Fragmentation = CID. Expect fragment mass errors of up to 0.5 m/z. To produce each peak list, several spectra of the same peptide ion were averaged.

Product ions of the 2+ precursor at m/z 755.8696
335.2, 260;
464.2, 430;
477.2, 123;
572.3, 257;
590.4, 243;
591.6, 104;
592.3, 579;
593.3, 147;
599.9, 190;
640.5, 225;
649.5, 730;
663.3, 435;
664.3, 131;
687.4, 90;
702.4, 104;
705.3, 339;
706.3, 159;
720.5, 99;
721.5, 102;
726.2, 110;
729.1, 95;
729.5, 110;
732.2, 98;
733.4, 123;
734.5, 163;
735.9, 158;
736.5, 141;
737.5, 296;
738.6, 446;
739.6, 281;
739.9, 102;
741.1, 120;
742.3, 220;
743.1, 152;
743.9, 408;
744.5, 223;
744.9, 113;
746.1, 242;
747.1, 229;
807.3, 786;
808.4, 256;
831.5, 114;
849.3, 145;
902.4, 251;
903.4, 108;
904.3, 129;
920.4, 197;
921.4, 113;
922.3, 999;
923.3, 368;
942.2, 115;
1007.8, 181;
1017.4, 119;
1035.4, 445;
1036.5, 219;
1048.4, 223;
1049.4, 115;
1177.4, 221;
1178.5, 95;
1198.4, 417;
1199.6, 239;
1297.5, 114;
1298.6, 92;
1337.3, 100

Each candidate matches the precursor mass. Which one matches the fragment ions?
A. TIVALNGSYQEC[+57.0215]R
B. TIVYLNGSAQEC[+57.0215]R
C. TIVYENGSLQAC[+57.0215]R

B; TIVYLNGSAQEC[+57.0215]R. Series b and y, matched ions: 4 for A, 9 for B and 5 for C.

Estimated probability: 0.99
Ions assigned:
  807.3 y7
  592.3 y4
  663.3 y5
  464.2 y3
  705.3 y12^2
  335.2 y2
  572.3 b5-H2O
  808.4 y7 13C
  902.4 b9-NH3
  590.4 b5
  744.5 b7-NH3
  593.3 y4 13C
  664.3 y5 13C
  477.2 b4
  733.4 a7 or y6-NH3
  831.5 b8-NH3
  921.4 y8
  591.6 b5 13C
  687.4 b6-NH3